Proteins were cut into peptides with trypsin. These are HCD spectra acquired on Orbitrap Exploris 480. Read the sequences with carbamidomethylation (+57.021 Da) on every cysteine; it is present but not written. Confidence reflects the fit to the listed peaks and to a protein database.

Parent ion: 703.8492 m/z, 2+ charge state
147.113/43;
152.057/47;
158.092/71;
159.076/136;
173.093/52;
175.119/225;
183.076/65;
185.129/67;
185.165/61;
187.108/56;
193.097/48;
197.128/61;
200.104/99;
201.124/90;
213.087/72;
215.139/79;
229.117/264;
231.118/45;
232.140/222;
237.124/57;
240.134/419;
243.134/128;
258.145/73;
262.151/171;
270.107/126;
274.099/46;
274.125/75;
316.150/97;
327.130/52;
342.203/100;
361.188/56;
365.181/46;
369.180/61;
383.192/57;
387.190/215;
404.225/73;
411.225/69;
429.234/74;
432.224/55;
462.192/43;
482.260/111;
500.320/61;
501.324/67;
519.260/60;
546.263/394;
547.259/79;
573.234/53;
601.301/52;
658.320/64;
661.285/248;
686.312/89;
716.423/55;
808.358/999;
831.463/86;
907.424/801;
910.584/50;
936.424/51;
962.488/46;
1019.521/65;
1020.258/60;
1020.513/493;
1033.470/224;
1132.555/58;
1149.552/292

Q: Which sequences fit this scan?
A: ASVELVFDNAEGR
Reliability: 99%

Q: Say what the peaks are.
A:
| m/z | ion |
|---|---|
| 158.092 | y1-NH3 |
| 159.076 | b2 |
| 175.119 | y1 |
| 187.108 | int SV |
| 201.124 | int VE-CO |
| 215.139 | int EL-CO |
| 229.117 | int VE |
| 232.140 | y2 |
| 240.134 | b3-H2O |
| 243.134 | int EL |
| 258.145 | b3 |
| 316.150 | int SVE |
| 342.203 | int VEL |
| 361.188 | y3 |
| 369.180 | b4-H2O |
| 387.190 | b4 |
| 429.234 | int SVEL |
| 432.224 | y4 |
| 482.260 | b5-H2O |
| 546.263 | y5 |
| 661.285 | y6 |
| 808.358 | y7 |
| 907.424 | y8 |
| 1020.513 | y9 |
| 1149.552 | y10 |

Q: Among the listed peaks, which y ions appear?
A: y1, y2, y3, y4, y5, y6, y7, y8, y9 and y10.